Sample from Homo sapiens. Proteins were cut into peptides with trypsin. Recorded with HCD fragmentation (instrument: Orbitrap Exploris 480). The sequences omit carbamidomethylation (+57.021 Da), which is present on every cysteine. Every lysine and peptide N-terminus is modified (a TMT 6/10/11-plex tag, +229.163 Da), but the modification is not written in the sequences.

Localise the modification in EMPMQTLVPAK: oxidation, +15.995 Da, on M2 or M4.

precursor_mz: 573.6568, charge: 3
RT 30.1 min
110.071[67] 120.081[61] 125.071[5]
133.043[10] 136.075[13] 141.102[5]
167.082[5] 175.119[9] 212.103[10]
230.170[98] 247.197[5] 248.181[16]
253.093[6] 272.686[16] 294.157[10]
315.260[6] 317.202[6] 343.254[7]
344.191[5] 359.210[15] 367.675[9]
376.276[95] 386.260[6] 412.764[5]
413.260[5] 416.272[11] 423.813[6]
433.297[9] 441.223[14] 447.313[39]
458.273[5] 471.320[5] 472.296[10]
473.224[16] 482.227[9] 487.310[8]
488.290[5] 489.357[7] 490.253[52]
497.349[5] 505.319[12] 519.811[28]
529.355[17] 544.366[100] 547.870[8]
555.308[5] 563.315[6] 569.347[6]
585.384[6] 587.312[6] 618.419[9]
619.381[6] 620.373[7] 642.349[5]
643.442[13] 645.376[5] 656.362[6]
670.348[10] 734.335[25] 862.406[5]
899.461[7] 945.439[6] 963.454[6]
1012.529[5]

Fits M4, not M2: b2+ at 490.253 and b3+ at 587.312. EMPM[+15.9949]QTLVPAK, modified at M4.

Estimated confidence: almost certain, 99%
Annotated peaks:
cleaved tag	230.170
y3++	272.686
b1+	359.210
y1+	376.276
y2+	447.313
b2+	490.253
y3+	544.366
b3+	587.312
y4+	643.442
b4-CH4SO+	670.348
b4+	734.335
b5+	862.406
b6-H2O+	945.439
b6+	963.454
b7-CH4SO+	1012.529